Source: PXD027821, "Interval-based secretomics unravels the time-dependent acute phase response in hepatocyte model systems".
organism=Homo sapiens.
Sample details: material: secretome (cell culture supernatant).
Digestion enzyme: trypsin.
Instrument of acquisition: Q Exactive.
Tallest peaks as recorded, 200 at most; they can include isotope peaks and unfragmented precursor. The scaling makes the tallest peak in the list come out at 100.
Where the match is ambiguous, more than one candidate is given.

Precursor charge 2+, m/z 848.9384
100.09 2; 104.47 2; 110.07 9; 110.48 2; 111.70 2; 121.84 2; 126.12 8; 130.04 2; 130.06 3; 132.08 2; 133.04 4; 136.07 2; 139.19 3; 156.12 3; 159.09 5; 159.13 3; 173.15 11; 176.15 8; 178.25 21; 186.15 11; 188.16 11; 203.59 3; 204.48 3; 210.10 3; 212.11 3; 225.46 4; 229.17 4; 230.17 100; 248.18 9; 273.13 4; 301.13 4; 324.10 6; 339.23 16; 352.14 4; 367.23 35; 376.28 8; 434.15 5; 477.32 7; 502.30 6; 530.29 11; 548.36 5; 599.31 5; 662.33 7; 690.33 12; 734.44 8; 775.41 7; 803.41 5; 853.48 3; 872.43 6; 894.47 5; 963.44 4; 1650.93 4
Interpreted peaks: y1 +K[TMT6plex] (376.28), y2 +T (477.32), y3 +A (548.36), y4 +W (734.44), y5 +C[Carbamidomethyl] (894.47), b1 +[TMT6plex]-H (367.23), b2 +Y (530.29), b3 +C[Carbamidomethyl] (690.33), b4 +L (803.41), b5 +C[Carbamidomethyl] (963.44), a1 (339.23), a2 (502.30), a3 (662.33), a4 (775.41), internal C[Carbamidomethyl]LC[Carbamidomethyl] (434.15), immonium H (110.07), cleaved tag (230.17), tag reporter (126.12)
Candidate sequences:
#1 [TMT6plex]-HYC[Carbamidomethyl]LC[Carbamidomethyl]WATK[TMT6plex] - secure, 99%
PTMs: a TMT 6/10/11-plex tag on the N-terminus, carbamidomethylation on C3, carbamidomethylation on C5 and a TMT 6/10/11-plex tag on K9; Theoretical neutral mass: 1695.8631 Da; Precursor error: -0.5 ppm; Share of listed intensity explained: 61%; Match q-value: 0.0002; Taxon: Homo sapiens; Order not fixed by the main ion series: none